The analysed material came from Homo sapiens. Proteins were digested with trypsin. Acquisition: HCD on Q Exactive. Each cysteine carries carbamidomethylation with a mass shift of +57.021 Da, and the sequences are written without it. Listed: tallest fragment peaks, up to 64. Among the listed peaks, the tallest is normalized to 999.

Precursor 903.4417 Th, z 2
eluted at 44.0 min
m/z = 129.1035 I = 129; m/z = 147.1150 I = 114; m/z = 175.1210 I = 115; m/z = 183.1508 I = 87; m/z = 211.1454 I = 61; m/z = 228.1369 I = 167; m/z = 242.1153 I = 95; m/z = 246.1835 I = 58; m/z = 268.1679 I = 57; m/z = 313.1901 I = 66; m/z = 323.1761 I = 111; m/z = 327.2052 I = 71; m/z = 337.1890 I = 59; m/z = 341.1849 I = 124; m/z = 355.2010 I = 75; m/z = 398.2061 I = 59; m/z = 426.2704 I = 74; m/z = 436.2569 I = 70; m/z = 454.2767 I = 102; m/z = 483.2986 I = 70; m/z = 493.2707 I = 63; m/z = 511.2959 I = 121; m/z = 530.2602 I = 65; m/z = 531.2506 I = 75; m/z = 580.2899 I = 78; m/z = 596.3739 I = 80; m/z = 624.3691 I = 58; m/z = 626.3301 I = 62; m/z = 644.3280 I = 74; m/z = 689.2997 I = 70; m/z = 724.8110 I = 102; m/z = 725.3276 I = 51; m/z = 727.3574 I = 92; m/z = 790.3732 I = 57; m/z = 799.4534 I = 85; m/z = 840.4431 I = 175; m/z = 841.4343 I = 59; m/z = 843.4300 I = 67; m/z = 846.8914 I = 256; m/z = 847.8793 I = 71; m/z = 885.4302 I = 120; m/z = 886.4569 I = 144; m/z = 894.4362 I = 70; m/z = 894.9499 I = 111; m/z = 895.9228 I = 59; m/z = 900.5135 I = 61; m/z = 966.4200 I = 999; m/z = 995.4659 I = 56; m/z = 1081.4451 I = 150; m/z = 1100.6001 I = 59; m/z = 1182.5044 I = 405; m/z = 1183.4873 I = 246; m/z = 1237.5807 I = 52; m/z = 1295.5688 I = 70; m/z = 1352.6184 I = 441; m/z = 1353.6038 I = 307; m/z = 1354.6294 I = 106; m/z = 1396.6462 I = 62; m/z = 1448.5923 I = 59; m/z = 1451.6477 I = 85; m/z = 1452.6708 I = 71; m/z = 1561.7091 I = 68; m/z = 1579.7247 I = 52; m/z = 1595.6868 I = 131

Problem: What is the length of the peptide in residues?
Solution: 17 residues in total.

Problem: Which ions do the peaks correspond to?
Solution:
175.1210	y1
183.1508	a2
211.1454	b2
242.1153	internal PGS
268.1679	b3
327.2052	a4
337.1890	b4-H2O
341.1849	internal PGSV
355.2010	b4
398.2061	internal PGSVG
436.2569	b5-H2O
454.2767	b5
483.2986	a6
493.2707	b6-H2O
511.2959	b6
580.2899	y5
624.3691	b7
840.4431	b9
846.8914	y16^2+
894.4362	prec-H2O^2+
966.4200	y8
1081.4451	y9
1182.5044	y10
1295.5688	y11
1352.6184	b14-H2O
1451.6477	y13
1595.6868	y15

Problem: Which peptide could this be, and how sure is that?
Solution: LPGSVGITDPCESGNFR
Est. probability: 0.99

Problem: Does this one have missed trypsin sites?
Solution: Zero.

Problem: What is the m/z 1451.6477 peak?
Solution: m/z 1451.6477 corresponds to y13, i.e. the last 13 residues (VGITDPCESGNFR), charge 1+.

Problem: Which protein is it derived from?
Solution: Interleukin enhancer-binding factor 2 (ILF2, Q12905), residues 281 to 297.

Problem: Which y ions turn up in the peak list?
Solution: y1, y5, y8, y9, y10, y11, y13, y15 and y16.